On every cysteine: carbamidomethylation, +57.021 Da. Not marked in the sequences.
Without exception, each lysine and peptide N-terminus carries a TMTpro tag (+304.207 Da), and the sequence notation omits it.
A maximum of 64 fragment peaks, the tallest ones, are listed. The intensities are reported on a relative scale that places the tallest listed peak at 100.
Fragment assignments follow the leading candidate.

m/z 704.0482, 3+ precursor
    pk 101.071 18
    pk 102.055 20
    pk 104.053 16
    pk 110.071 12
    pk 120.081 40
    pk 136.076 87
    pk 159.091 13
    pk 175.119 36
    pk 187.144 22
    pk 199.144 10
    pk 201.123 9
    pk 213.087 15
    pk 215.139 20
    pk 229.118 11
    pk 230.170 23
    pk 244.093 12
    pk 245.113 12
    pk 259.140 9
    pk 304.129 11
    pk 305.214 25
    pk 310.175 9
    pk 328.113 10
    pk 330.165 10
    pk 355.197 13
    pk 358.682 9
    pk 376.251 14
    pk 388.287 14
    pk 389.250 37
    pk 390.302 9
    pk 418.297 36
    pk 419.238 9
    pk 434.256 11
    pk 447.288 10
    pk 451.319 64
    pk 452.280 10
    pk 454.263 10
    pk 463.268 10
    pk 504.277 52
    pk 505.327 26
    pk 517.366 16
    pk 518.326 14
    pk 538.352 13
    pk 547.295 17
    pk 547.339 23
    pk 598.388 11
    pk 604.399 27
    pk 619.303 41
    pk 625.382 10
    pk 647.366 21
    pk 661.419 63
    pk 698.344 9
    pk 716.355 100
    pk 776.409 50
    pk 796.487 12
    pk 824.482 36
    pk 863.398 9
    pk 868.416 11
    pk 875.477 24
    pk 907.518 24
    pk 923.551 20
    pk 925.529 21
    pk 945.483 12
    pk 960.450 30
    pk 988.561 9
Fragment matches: 175.12 y1 +R, 389.25 y3 +IT, 504.28 y4 +D, 619.30 y5 +N(deam), 716.36 y6 +P, 358.68 y6^2, 418.30 b1 +L, 505.33 b2 +S, 604.40 b3 +V, 661.42 b4 +G, 824.48 b5 +Y, 925.53 b6 +T, 259.14 y2-17, 698.34 y6-18, 907.52 b6-18, 390.30 a1, 796.49 a5, 187.14 internal-TL-28, 201.12 internal-LD-28, 213.09 internal-PN(deam), 215.14 internal-TL, 229.12 internal-LD, 244.09 internal-DQ, 328.11 internal-PN(deam)D, 330.17 internal-TLD, 101.07 immonium Q, 136.08 immonium Y, 305.21 whole tag
Proposed peptide: LSVGYTLDQIPN(deam)DITR
Confidence: 99%
Alternative assignments: none
Modified residues: deamidation on N12
Calculated monoisotopic mass: 2109.1278 Da
Matched intensity: 56%
Cleavages seen: 11 of 15
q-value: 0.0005
Neutral mass: 2109.123 Da

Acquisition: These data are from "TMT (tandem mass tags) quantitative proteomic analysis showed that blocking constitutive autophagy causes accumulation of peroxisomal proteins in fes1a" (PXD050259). Source species: Arabidopsis thaliana. Sample conditions: material: seedlings; medium: MS solid medium. Cleaved with trypsin. Fragment spectra were generated by HCD and measured on Q Exactive HF.